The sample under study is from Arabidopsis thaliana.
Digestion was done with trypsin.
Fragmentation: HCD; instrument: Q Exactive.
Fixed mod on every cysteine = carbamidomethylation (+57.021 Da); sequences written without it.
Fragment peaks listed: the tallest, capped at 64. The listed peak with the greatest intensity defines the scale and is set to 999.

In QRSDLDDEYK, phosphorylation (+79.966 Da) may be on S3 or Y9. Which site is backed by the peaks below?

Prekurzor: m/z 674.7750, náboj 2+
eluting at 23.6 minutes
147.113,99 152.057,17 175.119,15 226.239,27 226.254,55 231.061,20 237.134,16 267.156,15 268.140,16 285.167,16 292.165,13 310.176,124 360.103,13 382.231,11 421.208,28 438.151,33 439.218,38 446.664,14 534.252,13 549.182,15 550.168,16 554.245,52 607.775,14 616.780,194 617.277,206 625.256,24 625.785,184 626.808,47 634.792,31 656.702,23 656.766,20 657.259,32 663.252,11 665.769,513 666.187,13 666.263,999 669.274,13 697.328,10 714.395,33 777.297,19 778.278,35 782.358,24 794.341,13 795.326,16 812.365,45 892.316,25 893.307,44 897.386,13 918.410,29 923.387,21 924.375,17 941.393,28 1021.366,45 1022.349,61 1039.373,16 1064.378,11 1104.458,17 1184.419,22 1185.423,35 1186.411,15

S3 fits y2 at 310.176, y3 at 439.218 and y4 at 554.245; the alternative, Y9, fails to. The site is S3, that is, QRS[Phospho]DLDDEYK.

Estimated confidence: confident
Ions assigned: y1 147.11; DD internal 231.06; b2-H2O 267.16; b2-NH3 268.14; b2 285.17; y2-H2O 292.17; y2 310.18; DDE internal 360.10; y3-H2O 421.21; y3 439.22; b7-H2O 2+ 446.66; b4-H2O 549.18; b4-NH3 550.17; y4 554.25; precursor-H3PO4 2+ 625.79; b5-NH3 663.25; precursor-H2O 2+ 665.77; precursor-NH3 2+ 666.26; y5 669.27; b6-H3PO4 697.33; b6-H2O 777.30; b6-NH3 778.28; y6 782.36; b7-H2O 892.32; b7-NH3 893.31; y7 897.39; b8-H3PO4 941.39; b8-H2O 1021.37; b8-NH3 1022.35; b8 1039.37; y8 1064.38; b9-H3PO4 1104.46; b9-H2O 1184.42